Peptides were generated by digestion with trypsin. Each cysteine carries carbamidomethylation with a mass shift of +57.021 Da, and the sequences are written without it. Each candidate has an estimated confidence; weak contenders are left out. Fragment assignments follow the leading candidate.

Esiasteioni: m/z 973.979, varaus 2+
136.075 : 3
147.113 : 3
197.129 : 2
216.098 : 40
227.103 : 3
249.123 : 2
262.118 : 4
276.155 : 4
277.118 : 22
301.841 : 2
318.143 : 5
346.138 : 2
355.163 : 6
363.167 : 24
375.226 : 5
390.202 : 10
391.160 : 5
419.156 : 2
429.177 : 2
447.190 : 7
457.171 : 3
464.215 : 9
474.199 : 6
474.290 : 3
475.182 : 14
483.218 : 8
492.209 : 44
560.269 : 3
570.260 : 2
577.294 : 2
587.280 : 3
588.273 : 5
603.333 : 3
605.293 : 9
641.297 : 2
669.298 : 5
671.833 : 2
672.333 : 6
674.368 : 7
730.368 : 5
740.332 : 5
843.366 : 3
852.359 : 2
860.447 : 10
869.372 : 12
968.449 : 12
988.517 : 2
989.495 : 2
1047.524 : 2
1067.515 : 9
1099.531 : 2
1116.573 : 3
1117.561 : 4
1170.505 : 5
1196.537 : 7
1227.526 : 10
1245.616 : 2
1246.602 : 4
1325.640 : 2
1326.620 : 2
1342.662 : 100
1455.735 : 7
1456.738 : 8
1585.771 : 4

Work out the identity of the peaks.
y1 +K 147.113, y2 +E 276.155, y3 +V 375.226, y4 +V 474.290, y5 +Q[+0.9840] 603.333, y6 +A 674.368, y7 +W 860.447, y8 +Q 988.517, y9 +Q 1116.573, y10 +E 1245.616, y11 +P 1342.662, y11++ 671.833, y12 +I 1455.735, b2 +TN 216.098, b3 +F 363.167, b4 +E 492.209, b5 +I 605.293, y9-NH3 1099.531, y11-NH3 1325.640, b3-NH3 346.138, b4-H2O 474.199, b4-NH3 475.182, b5-H2O 587.280, b5-NH3 588.273, b11-H2O 1326.620, a4 464.215, a5 577.294, int. PE 227.103, int. FE-CO 249.123, int. NF 262.118, int. FE 277.118, int. PEQ 355.163, int. FEI 390.202, int. NFE 391.160, int. PEQQ 483.218, int. PEQQW 669.298, int. PEQQWA 740.332, y12 isotope 1456.738

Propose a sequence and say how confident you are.
TNFEIPEQQWAQ[+0.9840]VVEK
P(correct): 99%

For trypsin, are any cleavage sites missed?
No site was missed.

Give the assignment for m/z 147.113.
Assignment for m/z 147.113: y1, i.e. the last residue (K), charge 1+.

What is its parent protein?
alcohol dehydrogenase (SMACR_02442, A0A8S8ZTK0), residues 2 to 17.